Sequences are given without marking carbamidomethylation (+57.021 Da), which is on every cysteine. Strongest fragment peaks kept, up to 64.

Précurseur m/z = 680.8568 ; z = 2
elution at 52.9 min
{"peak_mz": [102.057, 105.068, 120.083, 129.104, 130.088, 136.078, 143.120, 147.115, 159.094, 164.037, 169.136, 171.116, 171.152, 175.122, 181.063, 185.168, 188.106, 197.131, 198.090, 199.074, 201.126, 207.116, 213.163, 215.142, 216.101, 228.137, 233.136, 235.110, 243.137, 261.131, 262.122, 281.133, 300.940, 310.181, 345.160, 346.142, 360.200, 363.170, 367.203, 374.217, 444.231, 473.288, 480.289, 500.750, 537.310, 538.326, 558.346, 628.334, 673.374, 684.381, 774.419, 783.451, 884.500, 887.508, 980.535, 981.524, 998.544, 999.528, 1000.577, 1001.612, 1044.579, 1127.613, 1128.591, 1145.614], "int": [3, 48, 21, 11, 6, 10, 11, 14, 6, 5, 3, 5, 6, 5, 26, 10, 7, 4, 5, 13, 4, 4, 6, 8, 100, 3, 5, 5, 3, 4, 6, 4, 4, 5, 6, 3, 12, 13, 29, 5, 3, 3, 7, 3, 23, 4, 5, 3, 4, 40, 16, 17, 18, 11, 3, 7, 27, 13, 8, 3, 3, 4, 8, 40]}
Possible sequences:
  SQFNTVFGIGYK (confidence 0.99)
Formula: C64H93N15O18 | Monoisotopic mass: 1359.6823 Da | Mass error: +12.3 ppm | Explained intensity: 65% | Backbone bonds with an ion: 10 of 11 | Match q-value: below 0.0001 | Measured neutral mass: 1359.699 Da
Explained peaks: y1+ 147.115 | y2+ 310.181 | y3+ 367.203 | y4+ 480.289 | y5+ 537.310 | y6+ 684.381 | y7+ 783.451 | y8+ 884.500 | y9+ 998.544 | y10+ 1145.614 | b2+ 216.101 | b3+ 363.170 | y1-H2O+ 129.104 | y1-NH3+ 130.088 | y9-H2O+ 980.535 | y9-NH3+ 981.524 | y10-H2O+ 1127.613 | y10-NH3+ 1128.591 | y11-H2O++ 628.334 | b2-H2O+ 198.090 | b2-NH3+ 199.074 | b3-H2O+ 345.160 | b3-NH3+ 346.142 | a2+ 188.106 | int. GI-CO 143.120 | int. GI 171.116 | int. TV 201.126 | int. GIG 228.137 | int. FN 262.122 | F immonium 120.083 | Y immonium 136.078
Likely also present: LVM(ox)LLTDAQAIR/2 at m/z 680.40, with y1+ 175.122 | b2+ 213.163 | b3+ 360.200 | b4+ 473.288 | y5+ 558.346 | y6+ 673.374 | y7+ 774.419 | y8+ 887.508

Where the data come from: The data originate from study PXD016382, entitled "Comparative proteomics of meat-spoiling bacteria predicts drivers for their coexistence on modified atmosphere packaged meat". The sample: material: bacterial cells; medium: meat simulation medium; time: exponential growth phase. Protein cleavage by trypsin. The fragmentation method was HCD, and the measurements were made on Q Exactive HF-X.